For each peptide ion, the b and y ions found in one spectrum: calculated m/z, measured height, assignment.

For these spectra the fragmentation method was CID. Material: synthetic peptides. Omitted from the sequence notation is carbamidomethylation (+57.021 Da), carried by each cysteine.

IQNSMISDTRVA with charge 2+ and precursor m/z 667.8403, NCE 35
242.150	27	b(2)
345.224	8	y(3)
356.193	9	b(3)
443.225	12	b(4)
446.272	54	y(4)
446.731	9	y(8)^2
490.247	3	y(9)^2
547.269	23	y(10)^2
561.299	25	y(5)
573.782	51	b(10)^2
574.265	53	b(5)
611.298	13	y(11)^2
623.316	67	b(11)^2
648.331	94	y(6)
687.349	19	b(6)
761.415	100	y(7)
774.381	9	b(7)
889.408	16	b(8)
892.456	31	y(8)
979.488	31	y(9)
990.456	6	b(9)
1093.531	97	y(10)
1146.557	11	b(10)

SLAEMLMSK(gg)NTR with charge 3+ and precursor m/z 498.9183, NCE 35
201.123	7	b(2)
360.193	3	y(5)^2
390.210	1	y(3)
425.714	2	y(6)^2
482.256	2	y(7)^2
547.776	4	y(8)^2
612.297	6	y(9)^2
647.816	100	y(10)^2
719.379	2	y(5)
850.420	1	y(6)

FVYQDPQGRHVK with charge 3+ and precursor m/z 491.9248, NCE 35
247.144	7	b(2)
410.207	3	b(3)
411.241	16	y(7)^2
468.754	2	y(8)^2
532.783	5	y(9)^2
614.315	100	y(10)^2
653.293	3	b(5)
663.849	6	y(11)^2

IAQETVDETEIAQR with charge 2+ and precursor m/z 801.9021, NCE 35
303.178	9	y(2)
313.187	5	b(3)
374.215	40	y(3)
423.719	2	y(7)^2
442.230	8	b(4)
487.299	26	y(4)
543.277	7	b(5)
616.341	22	y(5)
642.346	16	b(6)
645.812	2	y(11)^2
709.842	37	y(12)^2
717.389	35	y(6)
745.360	7	y(13)^2
757.373	11	b(7)
846.432	22	y(7)
886.415	8	b(8)
961.458	100	y(8)
987.463	7	b(9)
1060.527	38	y(9)
1116.505	11	b(10)
1161.575	32	y(10)
1229.590	23	b(11)
1290.617	17	y(11)
1300.627	8	b(12)
1418.676	1	y(12)
1428.685	5	b(13)